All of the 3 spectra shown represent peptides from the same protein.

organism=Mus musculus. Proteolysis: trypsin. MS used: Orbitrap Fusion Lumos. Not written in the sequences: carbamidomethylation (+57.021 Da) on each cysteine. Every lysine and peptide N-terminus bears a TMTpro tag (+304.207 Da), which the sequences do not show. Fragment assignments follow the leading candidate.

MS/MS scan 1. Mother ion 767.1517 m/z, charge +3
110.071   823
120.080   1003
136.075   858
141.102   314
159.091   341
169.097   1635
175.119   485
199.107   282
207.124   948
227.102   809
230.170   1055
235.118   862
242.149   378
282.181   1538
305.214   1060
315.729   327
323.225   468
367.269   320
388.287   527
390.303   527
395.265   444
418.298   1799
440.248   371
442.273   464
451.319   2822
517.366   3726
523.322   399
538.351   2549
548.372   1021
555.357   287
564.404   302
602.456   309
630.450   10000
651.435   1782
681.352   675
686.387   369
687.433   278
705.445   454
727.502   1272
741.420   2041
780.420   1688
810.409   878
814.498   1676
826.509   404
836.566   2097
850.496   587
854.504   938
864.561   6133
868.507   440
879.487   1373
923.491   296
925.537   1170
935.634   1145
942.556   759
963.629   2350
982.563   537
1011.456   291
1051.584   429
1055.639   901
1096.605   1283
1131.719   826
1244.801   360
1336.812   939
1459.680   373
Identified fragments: y1+ +K at 451.32, y2+ +S at 538.35, y3+ +L at 651.44, y4+ +Y at 814.50, y5+ +Q at 942.56, y6+ +L at 1055.64, y9+ +PAI at 1336.81, b1+ +L at 418.30, b2+ +V at 517.37, b3+ +L at 630.45, b4+ +P at 727.50, b5+ +H at 864.56, b6+ +V at 963.63, b8+ +PA at 1131.72, b9+ +I at 1244.80, y5-NH3+ at 925.54, a1+ at 390.30, a3+ at 602.46, a5+ at 836.57, a6+ at 935.63, internal PA-CO at 141.10, internal PA at 169.10, internal PH-CO at 207.12, internal PH at 235.12, internal LQ at 242.15, internal PAI at 282.18, internal PAIL at 395.27, internal PAILQ at 523.32, internal PAILQY at 686.39, Imm-H at 110.07, Imm-Y at 136.08, whole tag at 305.21
Candidates, best first:
1. LVLPHVPAILQYLSK, near certain, 99%

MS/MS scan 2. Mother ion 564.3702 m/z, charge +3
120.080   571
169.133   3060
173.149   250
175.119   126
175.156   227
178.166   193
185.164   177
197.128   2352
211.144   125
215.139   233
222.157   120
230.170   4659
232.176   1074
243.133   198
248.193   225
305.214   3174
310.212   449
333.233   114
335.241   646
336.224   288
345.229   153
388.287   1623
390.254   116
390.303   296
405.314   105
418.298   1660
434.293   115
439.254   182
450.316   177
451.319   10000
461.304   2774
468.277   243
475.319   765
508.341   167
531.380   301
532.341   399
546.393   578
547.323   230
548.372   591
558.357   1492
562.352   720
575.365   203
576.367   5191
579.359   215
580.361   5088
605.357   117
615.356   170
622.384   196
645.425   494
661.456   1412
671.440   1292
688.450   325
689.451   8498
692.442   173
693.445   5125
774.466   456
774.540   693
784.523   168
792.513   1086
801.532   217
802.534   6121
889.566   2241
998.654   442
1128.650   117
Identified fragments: y1+ +K at 451.32, y2+ +E at 580.36, y3+ +I at 693.45, y4+ +V at 792.51, y5+ +P at 889.57, b1+ +L at 418.30, b2+ +G at 475.32, b3+ +T at 576.37, b4+ +L at 689.45, b5+ +L at 802.53, b7+ +PV at 998.65, y1-NH3+ at 434.29, y2-H2O+ at 562.35, b4-H2O+ at 671.44, b5-H2O+ at 784.52, a1+ at 390.30, a3+ at 548.37, a4+ at 661.46, a5+ at 774.54, internal PV-CO at 169.13, internal PV at 197.13, internal LP at 211.14, internal TL at 215.14, internal IE at 243.13, internal LPV at 310.21, internal PVIE at 439.25, whole tag at 305.21
Candidates, best first:
1. LGTLLPVIEK, near certain, 99%

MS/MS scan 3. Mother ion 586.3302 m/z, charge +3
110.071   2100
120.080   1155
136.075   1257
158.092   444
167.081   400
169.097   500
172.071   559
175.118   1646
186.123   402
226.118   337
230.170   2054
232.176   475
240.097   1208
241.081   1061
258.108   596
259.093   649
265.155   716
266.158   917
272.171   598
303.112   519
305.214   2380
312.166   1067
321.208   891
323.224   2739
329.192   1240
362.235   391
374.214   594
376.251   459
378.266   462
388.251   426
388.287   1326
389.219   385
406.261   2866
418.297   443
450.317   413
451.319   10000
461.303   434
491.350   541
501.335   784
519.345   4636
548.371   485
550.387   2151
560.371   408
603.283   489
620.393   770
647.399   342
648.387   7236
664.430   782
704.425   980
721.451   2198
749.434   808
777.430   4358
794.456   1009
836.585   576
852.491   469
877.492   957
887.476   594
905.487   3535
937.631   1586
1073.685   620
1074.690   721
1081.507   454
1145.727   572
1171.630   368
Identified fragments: y1+ +K at 451.32, y2+ +V at 550.39, y3+ +N at 664.43, y4+ +G at 721.45, y5+ +M at 852.49, b1+ +T at 406.26, b2+ +L at 519.35, b3+ +E at 648.39, b4+ +E at 777.43, b5+ +Q at 905.49, y3-NH3+ at 647.40, y4-NH3+ at 704.43, b2-H2O+ at 501.34, b5-H2O+ at 887.48, a1+ at 378.27, a2+ at 491.35, a3+ at 620.39, a4+ at 749.43, a5+ at 877.49, internal GN at 172.07, internal EQ-H2O at 240.10, internal EE-H2O at 241.08, internal EQ at 258.11, internal EE at 259.09, internal MGN at 303.11, whole tag at 305.21
Candidates, best first:
1. TLEEQMGNVK, near certain, 99%

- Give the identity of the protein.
  Small subunit processome component 20 homolog (Utp20, Q5XG71).